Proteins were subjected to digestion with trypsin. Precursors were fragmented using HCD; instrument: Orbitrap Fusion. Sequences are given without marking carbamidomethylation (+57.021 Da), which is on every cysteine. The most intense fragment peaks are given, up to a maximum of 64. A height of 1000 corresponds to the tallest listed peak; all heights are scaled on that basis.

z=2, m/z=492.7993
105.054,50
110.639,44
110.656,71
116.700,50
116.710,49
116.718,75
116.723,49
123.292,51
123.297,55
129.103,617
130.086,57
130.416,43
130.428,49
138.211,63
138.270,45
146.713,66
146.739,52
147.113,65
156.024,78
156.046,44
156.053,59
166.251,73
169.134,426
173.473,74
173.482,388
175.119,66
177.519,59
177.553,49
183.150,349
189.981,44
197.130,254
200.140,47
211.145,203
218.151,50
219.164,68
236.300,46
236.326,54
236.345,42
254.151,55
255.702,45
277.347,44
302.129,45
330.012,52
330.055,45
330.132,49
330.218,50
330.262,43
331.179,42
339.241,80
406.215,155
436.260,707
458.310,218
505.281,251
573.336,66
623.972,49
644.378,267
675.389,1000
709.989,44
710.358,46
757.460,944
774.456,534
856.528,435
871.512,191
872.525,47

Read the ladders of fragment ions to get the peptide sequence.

Converting the precursor at m/z 492.7993 (2+) to neutral mass gives 983.584 Da.

Beginning at water plus a proton (19.018), read the y ions from the C-terminus:
y1 147.113: +128.095 = K
y2 218.151: +71.038 = A
y4 406.215: +188.064 = a gap that fits G + M, or S + T (order open)
y5 505.281: +99.066 = V
y7 675.389: +170.108 = a gap that fits A + V, or G + L/I (order open)
y8 774.456: +99.067 = V
y9 871.512: +97.056 = P
From the final y ion to the full peptide (MH+): 113.08 = L/I

The steps fix LPV[gap 170.108]V[gap 188.064]AK, where a mass stands for residues that they leave open. Each L may be isoleucine.

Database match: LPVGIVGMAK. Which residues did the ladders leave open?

GI accounts for the 170.108 gap (calc. 170.106).
GM accounts for the 188.064 gap (calc. 188.062).
Its calculated mass is 983.584 Da, and the precursor gives 983.584.

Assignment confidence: 99%
Annotated peaks: 675.39 [y7], 436.26 [y9++], 129.10 [y1-H2O], 774.46 [y8], 183.15 [a2], 505.28 [y5], 211.15 [b2], 871.51 [y9], 406.22 [y4], 147.11 [y1], 130.09 [y1-NH3], 254.15 [int(PVG)], 218.15 [y2], 200.14 [y2-H2O], 331.18 [y3-H2O]
Looks chimeric with: KVLADLAVR (2+), giving 175.12 [y1], 458.31 [y4], 573.34 [y5], 644.38 [y6], 757.46 [y7], 856.53 [y8]